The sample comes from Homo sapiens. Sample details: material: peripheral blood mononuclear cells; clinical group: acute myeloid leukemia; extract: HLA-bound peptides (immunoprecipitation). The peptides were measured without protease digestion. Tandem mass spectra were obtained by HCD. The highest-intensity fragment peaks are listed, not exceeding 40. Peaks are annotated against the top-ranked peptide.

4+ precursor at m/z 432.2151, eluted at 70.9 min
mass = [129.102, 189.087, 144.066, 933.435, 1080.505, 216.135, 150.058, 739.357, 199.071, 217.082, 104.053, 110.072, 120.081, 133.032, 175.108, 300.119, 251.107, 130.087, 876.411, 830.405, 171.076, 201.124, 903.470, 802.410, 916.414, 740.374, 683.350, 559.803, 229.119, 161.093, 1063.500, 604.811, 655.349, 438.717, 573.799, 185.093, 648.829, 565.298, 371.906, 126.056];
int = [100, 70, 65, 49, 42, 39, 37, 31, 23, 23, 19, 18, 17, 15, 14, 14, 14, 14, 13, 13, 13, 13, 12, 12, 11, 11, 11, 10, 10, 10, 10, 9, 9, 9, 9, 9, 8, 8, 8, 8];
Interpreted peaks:
ion	m/z
immonium M	104.053
immonium H	110.072
immonium F	120.081
y1	150.058
a2	201.124
b2	229.119
y2	251.107
y7++	438.717
y10++	604.811
y6	739.357
y13-H2O++	740.374
y7	876.411
y8-NH3	916.414
y8	933.435
y9	1080.505
Top hit: IDTTSKFGHGRFQTM
Estimated confidence: high
Alternative assignments: none found
Formula: C75H116N22O23S
Precursor mass error: +0.5 ppm
Matched intensity: 36%
Cleavages seen: 8 of 14
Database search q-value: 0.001
From protein: Large ribosomal subunit protein uL3 (RPL3, P39023)
Residues: 368-382
Precursor neutral mass: 1724.831 Da
Stretches of unproven order: I1-D2, T3-S5, G10-Q13